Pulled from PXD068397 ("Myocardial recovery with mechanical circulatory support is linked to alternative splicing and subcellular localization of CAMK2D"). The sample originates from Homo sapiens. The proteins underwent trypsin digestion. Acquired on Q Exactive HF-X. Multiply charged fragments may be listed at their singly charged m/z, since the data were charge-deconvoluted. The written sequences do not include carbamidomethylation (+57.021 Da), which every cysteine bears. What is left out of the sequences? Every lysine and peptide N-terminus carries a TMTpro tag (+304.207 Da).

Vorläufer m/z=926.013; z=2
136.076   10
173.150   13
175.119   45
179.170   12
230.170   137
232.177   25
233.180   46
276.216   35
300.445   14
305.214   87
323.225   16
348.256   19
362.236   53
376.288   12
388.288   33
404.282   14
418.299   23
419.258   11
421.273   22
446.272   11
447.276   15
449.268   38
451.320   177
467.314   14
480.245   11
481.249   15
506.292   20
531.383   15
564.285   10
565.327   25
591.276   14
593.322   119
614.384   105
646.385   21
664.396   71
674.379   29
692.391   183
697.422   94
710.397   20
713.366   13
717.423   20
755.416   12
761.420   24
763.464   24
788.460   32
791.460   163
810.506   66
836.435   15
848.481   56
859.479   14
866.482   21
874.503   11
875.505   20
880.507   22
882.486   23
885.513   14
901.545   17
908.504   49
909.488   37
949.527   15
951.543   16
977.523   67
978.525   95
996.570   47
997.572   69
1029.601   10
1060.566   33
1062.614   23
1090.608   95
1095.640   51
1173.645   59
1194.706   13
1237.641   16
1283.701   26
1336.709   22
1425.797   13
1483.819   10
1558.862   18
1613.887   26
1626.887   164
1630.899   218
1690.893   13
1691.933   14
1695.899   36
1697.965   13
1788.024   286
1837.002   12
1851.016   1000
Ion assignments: y1+ (451.32), y2+ (614.38), y3+ (761.42), y4+ (874.50), y6+ (1060.57), b1+ (362.24), b2+ (449.27), b3+ (506.29), b4+ (593.32), b5+ (692.39), b6+ (791.46), b7+ (848.48), b8+ (977.52), b9+ (1090.61), b10+ (1237.64), y3-CH4SO+ (697.42), y4-CH4SO+ (810.51), y6-CH4SO+ (996.57), y7-CH4SO+ (1095.64), y8-CH4SO+ (1194.71), y11-CH4SO+ (1425.80), b5-H2O+ (674.38), b10-CH4SO+ (1173.65), b11-CH4SO+ (1336.71), a2+ (421.27), a4+ (565.33), a5+ (664.40), a6+ (763.46), a8+ (949.53), a9+ (1062.61), p+ (1851.02), Y immonium (136.08), whole tag (305.21)
Rank 1: GSGSVVGELM[Oxidation]YK - confident
Monoisotopic mass: 1850.0105 Da
Bonds covered: 11 of 11
Protein: Electrogenic aspartate/glutamate antiporter SLC25A12, mitochondrial (SLC25A12, O75746)